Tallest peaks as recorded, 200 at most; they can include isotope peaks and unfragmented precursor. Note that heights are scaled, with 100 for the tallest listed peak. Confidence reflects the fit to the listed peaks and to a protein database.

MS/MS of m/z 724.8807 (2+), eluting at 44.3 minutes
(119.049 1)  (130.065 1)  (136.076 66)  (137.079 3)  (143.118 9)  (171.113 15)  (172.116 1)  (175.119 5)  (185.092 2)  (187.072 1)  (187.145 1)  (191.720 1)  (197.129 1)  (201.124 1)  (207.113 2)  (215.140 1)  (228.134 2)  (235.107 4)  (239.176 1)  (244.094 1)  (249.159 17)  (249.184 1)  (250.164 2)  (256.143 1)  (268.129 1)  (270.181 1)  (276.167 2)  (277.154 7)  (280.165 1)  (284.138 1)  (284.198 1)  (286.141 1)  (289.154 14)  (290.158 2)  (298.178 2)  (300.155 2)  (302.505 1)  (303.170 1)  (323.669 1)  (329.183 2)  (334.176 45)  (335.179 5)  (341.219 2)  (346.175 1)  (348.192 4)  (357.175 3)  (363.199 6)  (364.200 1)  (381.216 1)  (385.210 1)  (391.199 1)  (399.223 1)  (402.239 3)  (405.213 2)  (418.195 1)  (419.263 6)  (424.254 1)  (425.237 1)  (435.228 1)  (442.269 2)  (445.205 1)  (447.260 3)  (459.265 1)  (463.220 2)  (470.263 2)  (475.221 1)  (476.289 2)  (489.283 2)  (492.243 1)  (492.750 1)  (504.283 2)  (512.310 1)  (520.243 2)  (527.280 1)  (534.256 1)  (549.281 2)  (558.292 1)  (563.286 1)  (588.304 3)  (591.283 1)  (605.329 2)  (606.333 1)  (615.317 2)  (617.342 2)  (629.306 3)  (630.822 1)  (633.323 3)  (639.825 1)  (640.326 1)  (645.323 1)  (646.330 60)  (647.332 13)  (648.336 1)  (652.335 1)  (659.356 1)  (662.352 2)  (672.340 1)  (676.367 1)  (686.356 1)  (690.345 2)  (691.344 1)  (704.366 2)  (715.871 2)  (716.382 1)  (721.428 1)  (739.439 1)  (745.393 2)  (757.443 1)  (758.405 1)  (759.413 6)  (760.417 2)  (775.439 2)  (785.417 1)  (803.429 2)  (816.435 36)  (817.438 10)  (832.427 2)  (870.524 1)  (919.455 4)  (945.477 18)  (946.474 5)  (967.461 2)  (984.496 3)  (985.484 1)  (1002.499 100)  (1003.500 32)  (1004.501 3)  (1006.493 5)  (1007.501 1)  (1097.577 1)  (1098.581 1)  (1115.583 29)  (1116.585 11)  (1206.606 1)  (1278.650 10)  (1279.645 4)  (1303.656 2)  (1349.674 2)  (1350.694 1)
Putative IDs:
1. VAYLGEGLPWSTR: 0.99
Molecular formula: C67H101N17O19
Monoisotopic mass: 1447.7460 Da
Precursor error: +0.6 ppm
Share of listed intensity explained: 87%
From protein: Lipase domain-containing protein (NEZAVI_LOCUS15157, A0A9P0MX30)
Protein positions: 299-311
Protein's organism: Nezara viridula
Neutral mass: 1447.747 Da
Order not fixed by the main ion series: none
Peak assignments: 136.076 is imm(Y); 137.079 is imm(Y) isotope; 143.118 is a2; 171.113 is b2; 172.116 is b2 isotope; 175.119 is y1; 187.072 is int(GE); 207.113 is int(AY-CO); 235.107 is int(AY); 244.094 is int(GEG); 249.159 is int(YL-CO); 250.164 is int(YL-CO) isotope; 256.143 is int(PW-CO); 276.167 is y2; 277.154 is int(YL); 284.138 is int(PW); 300.155 is int(LGE); 334.176 is b3; 335.179 is b3 isotope; 346.175 is y3-NH3; 348.192 is int(AYL); 357.175 is int(LGEG); 363.199 is y3; 364.200 is y3 isotope; 405.213 is int(AYLG); 419.263 is a4; 447.260 is b4; 463.220 is int(YLGE); 476.289 is a5; 492.750 is y9-H2O^2+; 504.283 is b5; 549.281 is y4; 558.292 is y10^2+; 605.329 is a6; 606.333 is a6 isotope; 615.317 is b6-H2O; 629.306 is y5-NH3; 630.822 is y11-H2O^2+; 633.323 is b6; 639.825 is y11^2+; 640.326 is y11^2+ isotope; 646.330 is y5; 647.332 is y5 isotope; 648.336 is y5 2nd isotope; 662.352 is a7; 672.340 is b7-H2O; 690.345 is b7; 691.344 is b7 isotope; 715.871 is precursor-H2O^2+; 759.413 is y6; 760.417 is y6 isotope; 775.439 is a8; 785.417 is b8-H2O; 803.429 is b8; 816.435 is y7; 817.438 is y7 isotope; 945.477 is y8; 946.474 is y8 isotope; 984.496 is y9-H2O; 1002.499 is y9; 1003.500 is y9 isotope; 1004.501 is y9 2nd isotope; 1097.577 is y10-H2O; 1098.581 is y10-H2O isotope; 1115.583 is y10; 1116.585 is y10 isotope; 1278.650 is y11; 1279.645 is y11 isotope; 1349.674 is y12

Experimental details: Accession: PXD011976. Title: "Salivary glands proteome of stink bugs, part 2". The sample comes from Nezara viridula. The sample: material: salivary glands; sex and stage: mature female; extract: soluble protein extract, trypsin digest. Proteolysis: trypsin. The experiment used Q Exactive Plus as its mass spectrometer.